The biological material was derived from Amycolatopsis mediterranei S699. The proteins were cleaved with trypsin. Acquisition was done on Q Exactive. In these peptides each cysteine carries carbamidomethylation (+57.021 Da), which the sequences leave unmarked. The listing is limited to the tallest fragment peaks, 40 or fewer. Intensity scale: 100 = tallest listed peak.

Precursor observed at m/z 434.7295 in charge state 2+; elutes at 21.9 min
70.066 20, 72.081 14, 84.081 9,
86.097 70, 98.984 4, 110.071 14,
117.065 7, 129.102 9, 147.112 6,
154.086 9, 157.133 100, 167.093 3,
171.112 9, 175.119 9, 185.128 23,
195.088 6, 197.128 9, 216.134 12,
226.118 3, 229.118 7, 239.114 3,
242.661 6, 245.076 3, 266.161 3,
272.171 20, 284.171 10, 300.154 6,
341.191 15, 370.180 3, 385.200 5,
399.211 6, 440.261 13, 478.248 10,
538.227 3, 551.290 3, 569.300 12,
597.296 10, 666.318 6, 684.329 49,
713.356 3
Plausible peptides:
1) ALDEVGHK (confidence 99%)
Formula: C37H61N11O13; Calculated mass: 867.4450 Da; Mass error: -0.7 ppm; Explained intensity: 73%; Bonds covered: 7 of 7; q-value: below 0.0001; From protein: Delta-aminolevulinic acid dehydratase (RAM_02490, A0A9R0NQW9); Position in protein: 164-171; Organism: Amycolatopsis mediterranei
Assignments:
70.066 20 "n/a", 72.081 14 "imm V", 84.081 9 "imm K-NH3",
86.097 70 "imm L/I", 98.984 4 "n/a", 110.071 14 "imm H",
117.065 7 "n/a", 129.102 9 "y(1)-H2O", 147.112 6 "y(1)",
154.086 9 "n/a", 157.133 100 "a(2)", 167.093 3 "internal GH-CO",
171.112 9 "n/a", 175.119 9 "n/a", 185.128 23 "b(2)",
195.088 6 "internal GH", 197.128 9 "n/a", 216.134 12 "n/a",
226.118 3 "n/a", 229.118 7 "internal LD", 239.114 3 "n/a",
242.661 6 "n/a", 245.076 3 "internal DE", 266.161 3 "y(2)-H2O",
272.171 20 "n/a", 284.171 10 "y(2)", 300.154 6 "b(3)",
341.191 15 "y(3)", 370.180 3 "n/a", 385.200 5 "n/a",
399.211 6 "y(7)²⁺", 440.261 13 "y(4)", 478.248 10 "n/a",
538.227 3 "n/a", 551.290 3 "y(5)-H2O", 569.300 12 "y(5)",
597.296 10 "n/a", 666.318 6 "y(6)-H2O", 684.329 49 "y(6)",
713.356 3 "n/a"